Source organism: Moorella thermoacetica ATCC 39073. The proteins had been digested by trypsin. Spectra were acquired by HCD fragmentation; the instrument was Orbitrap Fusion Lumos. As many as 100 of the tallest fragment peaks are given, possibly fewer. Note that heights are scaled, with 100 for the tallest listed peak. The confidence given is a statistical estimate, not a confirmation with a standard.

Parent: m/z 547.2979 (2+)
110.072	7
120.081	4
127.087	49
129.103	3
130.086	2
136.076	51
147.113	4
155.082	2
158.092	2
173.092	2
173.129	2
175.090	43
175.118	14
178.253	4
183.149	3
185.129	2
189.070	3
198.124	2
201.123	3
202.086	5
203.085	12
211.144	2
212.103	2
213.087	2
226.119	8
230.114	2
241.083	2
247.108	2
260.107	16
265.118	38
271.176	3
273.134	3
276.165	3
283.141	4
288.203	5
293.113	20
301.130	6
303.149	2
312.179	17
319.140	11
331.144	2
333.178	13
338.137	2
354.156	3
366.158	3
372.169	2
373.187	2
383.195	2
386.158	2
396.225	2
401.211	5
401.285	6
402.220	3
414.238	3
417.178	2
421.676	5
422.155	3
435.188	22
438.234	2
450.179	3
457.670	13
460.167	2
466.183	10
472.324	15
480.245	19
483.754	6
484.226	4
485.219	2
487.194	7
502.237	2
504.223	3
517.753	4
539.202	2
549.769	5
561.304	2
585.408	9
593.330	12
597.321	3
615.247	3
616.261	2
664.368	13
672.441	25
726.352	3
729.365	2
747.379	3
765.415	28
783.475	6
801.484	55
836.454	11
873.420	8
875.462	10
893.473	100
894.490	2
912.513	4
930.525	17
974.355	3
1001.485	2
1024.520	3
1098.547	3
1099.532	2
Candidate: YEESLAIIR
Probability: 99%
Mods: none
Elemental formula: C49H80N12O16
Theoretical neutral mass: 1092.5815 Da
Explained intensity: 31%
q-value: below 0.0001
Order not fixed by the main ion series: none
Marked peaks:
* 175.12 = y1 +R
* 288.20 = y2 +I
* 401.29 = y3 +I
* 472.32 = y4 +A
* 585.41 = y5 +L
* 672.44 = y6 +S
* 801.48 = y7 +E
* 930.53 = y8 +E
* 293.11 = b2 +YE
* 422.16 = b3 +E
* 158.09 = y1-NH3
* 271.18 = y2-NH3
* 783.48 = y7-H2O
* 912.51 = y8-H2O
* 265.12 = a2
* 136.08 = imm(Y)
Probable second peptide in the scan: AMGATALFGEK (2+, m/z 548.28): y1 147.11, b2 203.09, b3 260.11, b4 331.14, y3 333.18, y4 480.25, y5 593.33, y6 664.37, y7 765.42, y8 836.45, y9 893.47, y10 1024.52